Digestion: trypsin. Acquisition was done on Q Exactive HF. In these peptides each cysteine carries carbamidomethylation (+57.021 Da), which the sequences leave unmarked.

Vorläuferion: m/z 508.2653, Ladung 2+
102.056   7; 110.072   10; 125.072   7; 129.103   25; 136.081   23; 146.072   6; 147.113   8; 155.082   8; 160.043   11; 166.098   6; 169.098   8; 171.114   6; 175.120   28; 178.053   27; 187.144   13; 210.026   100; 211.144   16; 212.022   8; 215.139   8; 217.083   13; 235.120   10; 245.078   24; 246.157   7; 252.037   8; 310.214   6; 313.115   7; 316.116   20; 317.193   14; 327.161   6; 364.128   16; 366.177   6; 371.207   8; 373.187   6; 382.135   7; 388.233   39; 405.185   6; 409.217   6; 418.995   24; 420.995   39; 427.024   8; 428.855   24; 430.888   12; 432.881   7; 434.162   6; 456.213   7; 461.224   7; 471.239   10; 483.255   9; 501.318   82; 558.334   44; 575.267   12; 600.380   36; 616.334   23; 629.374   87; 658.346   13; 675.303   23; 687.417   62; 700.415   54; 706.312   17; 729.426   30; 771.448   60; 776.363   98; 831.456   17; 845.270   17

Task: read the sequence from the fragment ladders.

The 2+ precursor ion, m/z 508.2653, has neutral mass 1014.516 Da.

The y series goes from the C-terminus, and its starting value is water plus a proton (19.018):
y1 175.120: +156.102 = R
y2 246.157: +71.037 = A
y3 317.193: +71.036 = A
y4 388.233: +71.040 = A
y6 558.334: +170.101 = a gap consistent with A + V, or G + L/I
y7 629.374: +71.040 = A
y8 700.415: +71.041 = A
y9 771.448: +71.033 = A
Difference between MH+ and the last y ion: 244.08 = a gap consistent with D + E, or M(+15.99) + P

From a start of one proton (1.007), the b ions read from the N-terminal end:
b2 245.078: +244.071 = a gap consistent with D + E, or M(+15.99) + P
b3 316.116: +71.038 = A

What the steps support is <244.071>AAA<170.101>AAAR; they leave the rest open.

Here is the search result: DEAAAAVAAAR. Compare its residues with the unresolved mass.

The gap of 244.071 is DE, calculated 244.070.
The gap of 170.101 is AV, calculated 170.106.
The whole peptide comes to 1014.509 Da, against 1014.516 measured.

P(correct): 90%
What each peak is:
102.06	immonium E
175.12	y1
217.08	a2
245.08	b2
246.16	y2
316.12	b3
317.19	y3
371.21	y4-17
388.23	y4
558.33	y6
629.37	y7
700.42	y8
771.45	y9